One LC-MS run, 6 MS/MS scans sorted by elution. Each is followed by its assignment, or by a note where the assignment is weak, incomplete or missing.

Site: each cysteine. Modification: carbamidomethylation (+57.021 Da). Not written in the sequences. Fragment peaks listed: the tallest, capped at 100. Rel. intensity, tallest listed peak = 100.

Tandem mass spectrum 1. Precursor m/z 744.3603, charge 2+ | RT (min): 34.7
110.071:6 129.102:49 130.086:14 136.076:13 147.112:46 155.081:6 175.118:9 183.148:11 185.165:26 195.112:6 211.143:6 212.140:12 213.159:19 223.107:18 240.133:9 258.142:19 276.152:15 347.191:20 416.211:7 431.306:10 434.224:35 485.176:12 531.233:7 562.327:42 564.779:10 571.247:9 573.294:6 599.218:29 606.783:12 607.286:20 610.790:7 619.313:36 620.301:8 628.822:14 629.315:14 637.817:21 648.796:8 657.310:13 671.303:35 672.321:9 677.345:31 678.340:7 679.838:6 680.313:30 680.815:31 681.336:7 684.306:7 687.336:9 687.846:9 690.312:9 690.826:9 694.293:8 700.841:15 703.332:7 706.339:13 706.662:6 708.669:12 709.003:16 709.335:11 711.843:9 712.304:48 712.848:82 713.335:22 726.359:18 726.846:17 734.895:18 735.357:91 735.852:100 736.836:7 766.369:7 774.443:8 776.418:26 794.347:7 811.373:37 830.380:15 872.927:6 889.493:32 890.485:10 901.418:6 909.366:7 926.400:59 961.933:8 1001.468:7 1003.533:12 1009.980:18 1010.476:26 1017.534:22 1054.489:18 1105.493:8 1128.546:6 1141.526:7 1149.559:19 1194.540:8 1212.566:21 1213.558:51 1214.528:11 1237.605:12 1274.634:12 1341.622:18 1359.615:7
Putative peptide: SYD[Dehydrated]HNLVDKSAEK
Probability: 0.90
Cleavages seen: 11 of 12 | Order not shown by the fragments: D3-H4
Annotated peaks: {"y1": 147.112, "y2": 276.152, "y3": 347.191, "y4": 434.224, "y5": 562.327, "y6": 677.345, "y7": 776.418, "y8": 889.493, "y9": 1003.533, "y11": 1237.605, "y11++": 619.313, "y12++": 700.841, "b4": 485.176, "b5": 599.218, "b6": 712.304, "b7": 811.373, "b8": 926.400, "b9": 1054.489, "b10": 1141.526, "b11": 1212.566, "b11++": 606.783, "b12": 1341.622, "b12++": 671.303, "y1-H2O": 129.102, "y1-NH3": 130.086, "y2-H2O": 258.142, "y4-H2O": 416.211, "y11-NH3++": 610.790, "b6-H2O": 694.293, "b7-NH3": 794.347, "b8-NH3": 909.366, "b11-H2O": 1194.540, "a2": 223.107, "a6": 684.306, "prec-H2O++": 735.357, "prec-NH3++": 735.852, "int. LV-CO": 185.165, "int. LV": 213.159, "immonium H": 110.071, "immonium Y": 136.076}

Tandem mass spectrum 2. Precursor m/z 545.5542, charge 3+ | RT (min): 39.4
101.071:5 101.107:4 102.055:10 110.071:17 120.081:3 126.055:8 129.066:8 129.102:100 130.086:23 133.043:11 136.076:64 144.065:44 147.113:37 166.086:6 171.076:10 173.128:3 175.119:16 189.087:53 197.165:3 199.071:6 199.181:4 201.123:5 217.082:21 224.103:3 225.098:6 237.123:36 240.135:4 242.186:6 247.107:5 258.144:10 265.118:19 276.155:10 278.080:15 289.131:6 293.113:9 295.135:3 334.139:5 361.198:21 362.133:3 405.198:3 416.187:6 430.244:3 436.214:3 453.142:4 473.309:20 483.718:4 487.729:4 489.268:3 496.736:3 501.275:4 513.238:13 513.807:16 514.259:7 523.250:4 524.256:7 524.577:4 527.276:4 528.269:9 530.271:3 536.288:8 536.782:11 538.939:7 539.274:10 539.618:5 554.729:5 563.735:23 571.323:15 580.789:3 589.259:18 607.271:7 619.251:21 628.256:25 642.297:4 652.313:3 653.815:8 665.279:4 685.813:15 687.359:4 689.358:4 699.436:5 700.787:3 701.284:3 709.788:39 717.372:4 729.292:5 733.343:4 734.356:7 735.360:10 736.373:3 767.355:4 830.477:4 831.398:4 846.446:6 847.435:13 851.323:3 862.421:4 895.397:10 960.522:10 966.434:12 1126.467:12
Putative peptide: DTYECACKW[Oxidation]EEK
Probability: 0.90
Cleavages seen: 10 of 11 | Order not shown by the fragments: D1-T2
Annotated peaks: {"y1": 147.113, "y2": 276.155, "y3": 405.198, "y4": 607.271, "y5": 735.360, "y6": 895.397, "y7": 966.434, "y7++": 483.718, "y8": 1126.467, "y8++": 563.735, "y9++": 628.256, "y10++": 709.788, "b2": 217.082, "y1-H2O": 129.102, "y1-NH3": 130.086, "y2-H2O": 258.144, "y4-H2O": 589.259, "y4-H2O++": 295.135, "y8-H2O++": 554.729, "y9-H2O++": 619.251, "y10-H2O++": 700.787, "b2-H2O": 199.071, "b3-H2O": 362.133, "a2": 189.087, "int. YEC": 453.142, "immonium K": 101.107, "immonium E": 102.055, "immonium C(cam)": 133.043, "immonium Y": 136.076, "y10-H2O++ isotope": 701.284}

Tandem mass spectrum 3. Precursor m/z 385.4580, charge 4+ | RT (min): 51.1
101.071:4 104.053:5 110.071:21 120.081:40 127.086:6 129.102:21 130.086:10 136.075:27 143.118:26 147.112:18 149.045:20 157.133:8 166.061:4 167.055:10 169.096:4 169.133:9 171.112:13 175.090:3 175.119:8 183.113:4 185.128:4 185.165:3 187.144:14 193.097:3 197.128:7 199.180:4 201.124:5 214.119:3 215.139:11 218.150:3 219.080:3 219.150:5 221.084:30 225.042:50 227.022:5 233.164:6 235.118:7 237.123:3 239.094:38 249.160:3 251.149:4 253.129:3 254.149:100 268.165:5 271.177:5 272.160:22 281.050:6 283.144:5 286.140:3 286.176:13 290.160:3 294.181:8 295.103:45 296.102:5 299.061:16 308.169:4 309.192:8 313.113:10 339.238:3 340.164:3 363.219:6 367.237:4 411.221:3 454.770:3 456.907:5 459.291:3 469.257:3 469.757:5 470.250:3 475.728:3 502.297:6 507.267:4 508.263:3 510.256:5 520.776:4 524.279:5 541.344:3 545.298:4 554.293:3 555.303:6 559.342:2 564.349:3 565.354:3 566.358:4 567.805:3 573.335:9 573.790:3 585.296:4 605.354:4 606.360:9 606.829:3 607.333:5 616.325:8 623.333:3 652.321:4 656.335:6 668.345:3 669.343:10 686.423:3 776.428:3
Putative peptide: GIHPEN[Ammonia-loss]YRPVVFK
Probability: 0.70
Alternatives: other (0.30)
Annotated peaks: {"y1": 147.112, "y2": 294.181, "y3++": 197.128, "y6+++": 249.160, "y7++": 454.770, "y9++": 567.805, "y10++": 616.325, "y10+++": 411.221, "y11+++": 456.907, "b2": 171.112, "b3": 308.169, "b8++": 475.728, "b10++": 573.790, "b11++": 623.333, "y1-H2O": 129.102, "y1-NH3": 130.086, "y10-H2O++": 607.333, "b3-H2O": 290.160, "a2": 143.118, "immonium H": 110.071, "immonium F": 120.081, "immonium Y": 136.075}

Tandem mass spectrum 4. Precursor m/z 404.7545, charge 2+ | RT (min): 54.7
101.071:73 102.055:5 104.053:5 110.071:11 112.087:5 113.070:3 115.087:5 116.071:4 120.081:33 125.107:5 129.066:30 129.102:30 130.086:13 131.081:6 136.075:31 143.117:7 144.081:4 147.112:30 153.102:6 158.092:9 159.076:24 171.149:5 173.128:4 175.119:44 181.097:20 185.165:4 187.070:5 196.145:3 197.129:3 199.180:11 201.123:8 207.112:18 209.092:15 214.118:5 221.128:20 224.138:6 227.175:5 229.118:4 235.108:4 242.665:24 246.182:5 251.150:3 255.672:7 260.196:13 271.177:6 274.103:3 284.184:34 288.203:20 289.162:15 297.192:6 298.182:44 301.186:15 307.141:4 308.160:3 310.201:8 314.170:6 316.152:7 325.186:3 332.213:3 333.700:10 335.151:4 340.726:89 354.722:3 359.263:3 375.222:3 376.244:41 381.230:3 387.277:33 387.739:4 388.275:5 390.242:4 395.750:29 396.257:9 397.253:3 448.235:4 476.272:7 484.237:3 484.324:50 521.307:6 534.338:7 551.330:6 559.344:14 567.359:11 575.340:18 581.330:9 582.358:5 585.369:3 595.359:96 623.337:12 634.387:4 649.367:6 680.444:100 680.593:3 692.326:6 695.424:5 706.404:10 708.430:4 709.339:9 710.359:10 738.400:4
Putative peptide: GALT[Dehydrated]PVLR
Probability: 0.85
Alternatives: other (0.15)
Cleavages seen: 6 of 7 | Order not shown by the fragments: P5-V6
Annotated peaks: {"y1": 175.119, "y2": 288.203, "y4": 484.324, "y4++": 242.665, "y5": 567.359, "y5++": 284.184, "y6": 680.444, "y6++": 340.726, "y7++": 376.244, "b2": 129.066, "b4": 325.186, "b6": 521.307, "b7": 634.387, "y1-NH3": 158.092, "y2-NH3": 271.177, "y6-NH3++": 332.213, "b3-H2O": 224.138, "a2": 101.071, "a4": 297.192, "prec-H2O++": 395.750, "int. T[Dehydrated]P-CO": 153.102, "int. T[Dehydrated]P": 181.097, "int. LT[Dehydrated]": 197.129, "immonium R-NH3": 112.087}

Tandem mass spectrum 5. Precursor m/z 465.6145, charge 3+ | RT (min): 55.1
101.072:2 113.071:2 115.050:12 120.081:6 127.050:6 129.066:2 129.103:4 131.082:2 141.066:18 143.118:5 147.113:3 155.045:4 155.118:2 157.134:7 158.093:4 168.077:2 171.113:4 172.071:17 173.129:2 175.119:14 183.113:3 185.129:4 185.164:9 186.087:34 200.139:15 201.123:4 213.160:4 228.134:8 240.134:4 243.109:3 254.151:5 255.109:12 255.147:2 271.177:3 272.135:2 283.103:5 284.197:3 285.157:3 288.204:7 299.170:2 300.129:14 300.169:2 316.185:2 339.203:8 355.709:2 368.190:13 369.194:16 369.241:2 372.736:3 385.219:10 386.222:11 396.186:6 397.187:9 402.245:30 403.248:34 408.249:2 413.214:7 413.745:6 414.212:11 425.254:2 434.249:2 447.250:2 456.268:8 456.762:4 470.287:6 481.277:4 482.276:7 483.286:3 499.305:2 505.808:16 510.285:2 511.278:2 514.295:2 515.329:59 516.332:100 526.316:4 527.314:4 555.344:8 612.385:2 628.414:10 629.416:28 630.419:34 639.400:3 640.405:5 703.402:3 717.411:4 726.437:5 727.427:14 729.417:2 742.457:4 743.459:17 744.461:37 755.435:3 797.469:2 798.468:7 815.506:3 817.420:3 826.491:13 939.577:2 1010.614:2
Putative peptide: GNLVAIVGRPNVGK isolated at M+1
Probability: 0.60
Alternatives: GNIVAIVGRPNVGK isolated at M+1 (0.25)
These differ only by I and L, which have the same mass.
Annotated peaks (first sequence): {"y1": 147.113, "y5": 514.295, "y7": 727.427, "y8": 826.491, "y8++": 413.745, "y9": 939.577, "y9++": 470.287, "y10": 1010.614, "y10++": 505.808, "y11++": 555.344, "b2": 172.071, "b3": 285.157, "y1-H2O": 129.103, "b2-NH3": 155.045}

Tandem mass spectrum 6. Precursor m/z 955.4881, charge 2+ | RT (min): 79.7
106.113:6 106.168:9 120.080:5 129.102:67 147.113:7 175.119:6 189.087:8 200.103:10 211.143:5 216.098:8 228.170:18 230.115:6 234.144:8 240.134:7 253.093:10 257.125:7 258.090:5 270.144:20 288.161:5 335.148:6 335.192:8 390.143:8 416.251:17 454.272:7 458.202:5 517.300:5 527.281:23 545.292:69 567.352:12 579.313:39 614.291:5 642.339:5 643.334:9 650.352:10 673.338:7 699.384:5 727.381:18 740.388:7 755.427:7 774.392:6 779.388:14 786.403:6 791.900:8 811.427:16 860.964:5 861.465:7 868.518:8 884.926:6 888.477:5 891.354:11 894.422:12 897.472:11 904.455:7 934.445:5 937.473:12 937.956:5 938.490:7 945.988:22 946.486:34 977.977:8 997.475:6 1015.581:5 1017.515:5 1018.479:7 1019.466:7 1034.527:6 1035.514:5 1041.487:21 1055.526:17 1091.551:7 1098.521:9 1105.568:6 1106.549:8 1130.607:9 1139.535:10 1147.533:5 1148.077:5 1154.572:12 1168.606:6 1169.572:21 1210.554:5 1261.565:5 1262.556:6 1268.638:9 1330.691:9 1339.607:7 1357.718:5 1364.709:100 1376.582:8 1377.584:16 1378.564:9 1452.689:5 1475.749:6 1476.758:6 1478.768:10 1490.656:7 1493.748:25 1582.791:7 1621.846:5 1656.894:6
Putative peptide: NTTNPLVATGDGIAM[Oxidation]VYR isolated at M+1
Probability: 0.45
Alternatives: other (0.55)
Annotated peaks: {"y1": 175.119, "y9": 997.475, "y10": 1098.521, "y11": 1169.572, "y12": 1268.638, "y14": 1478.768, "b2": 216.098, "b7": 740.388, "b8": 811.427, "y10-CH4SO": 1034.527, "y11-CH4SO": 1105.568, "y13-NH3": 1364.709, "prec-H2O++": 945.988, "prec-H2O++ isotope": 946.486}

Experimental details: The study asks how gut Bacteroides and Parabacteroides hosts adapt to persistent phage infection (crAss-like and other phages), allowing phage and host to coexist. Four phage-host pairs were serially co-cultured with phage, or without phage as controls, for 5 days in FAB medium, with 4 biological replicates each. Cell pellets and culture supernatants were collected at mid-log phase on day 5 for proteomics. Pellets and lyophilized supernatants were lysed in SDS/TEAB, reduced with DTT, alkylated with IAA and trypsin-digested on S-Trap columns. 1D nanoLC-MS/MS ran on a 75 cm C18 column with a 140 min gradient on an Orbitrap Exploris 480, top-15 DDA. Cleaved with trypsin. Fragmentation by HCD; spectra measured on Orbitrap Exploris 480.